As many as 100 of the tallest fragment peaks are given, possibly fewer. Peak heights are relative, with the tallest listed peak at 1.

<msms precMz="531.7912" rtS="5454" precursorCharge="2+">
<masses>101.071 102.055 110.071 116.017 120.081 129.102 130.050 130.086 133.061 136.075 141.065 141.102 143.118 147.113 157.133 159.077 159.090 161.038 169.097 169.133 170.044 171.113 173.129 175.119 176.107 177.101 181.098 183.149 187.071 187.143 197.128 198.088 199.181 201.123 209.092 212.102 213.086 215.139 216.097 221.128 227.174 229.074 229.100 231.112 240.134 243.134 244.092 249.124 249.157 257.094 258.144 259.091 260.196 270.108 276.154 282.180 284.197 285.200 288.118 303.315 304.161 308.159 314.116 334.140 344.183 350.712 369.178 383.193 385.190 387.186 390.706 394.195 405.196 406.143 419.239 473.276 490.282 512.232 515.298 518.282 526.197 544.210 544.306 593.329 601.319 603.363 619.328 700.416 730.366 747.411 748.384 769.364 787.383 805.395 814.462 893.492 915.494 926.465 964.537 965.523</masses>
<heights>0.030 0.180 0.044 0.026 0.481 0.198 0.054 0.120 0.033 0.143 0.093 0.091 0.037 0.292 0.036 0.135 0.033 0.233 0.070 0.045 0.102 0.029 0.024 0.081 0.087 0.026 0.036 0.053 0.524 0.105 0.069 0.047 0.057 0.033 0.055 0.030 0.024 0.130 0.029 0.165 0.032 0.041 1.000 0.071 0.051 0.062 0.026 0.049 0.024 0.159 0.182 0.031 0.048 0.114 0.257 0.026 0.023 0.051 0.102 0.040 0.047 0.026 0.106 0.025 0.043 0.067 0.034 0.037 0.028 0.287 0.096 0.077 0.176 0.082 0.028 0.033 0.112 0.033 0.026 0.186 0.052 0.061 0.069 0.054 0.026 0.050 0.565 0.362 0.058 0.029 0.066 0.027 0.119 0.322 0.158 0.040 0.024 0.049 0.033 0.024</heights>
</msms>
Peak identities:
175.119 → y1+ +R
419.239 → y3+ +IM
490.282 → y4+ +A
603.363 → y5+ +I
700.416 → y6+ +P
350.712 → y6++
814.462 → y7+ +N
915.494 → y8+ +T
249.124 → b2+ +FT
231.112 → b2-H2O+
221.128 → a2+
120.081 → F immonium
Possible peptides:
* FTNPIAIMR (confidence 0.99)
Modified residues: none
Elemental formula: C48H79N13O12S
Theoretical neutral mass: 1061.5692 Da
Matched intensity: 16%
Bond coverage: 7 of 8
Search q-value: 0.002
Neutral mass: 1061.568 Da
Residues whose order the peaks leave open: I7-M8

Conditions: Proteins were proteolysed with trypsin. Precursor fragmentation: HCD.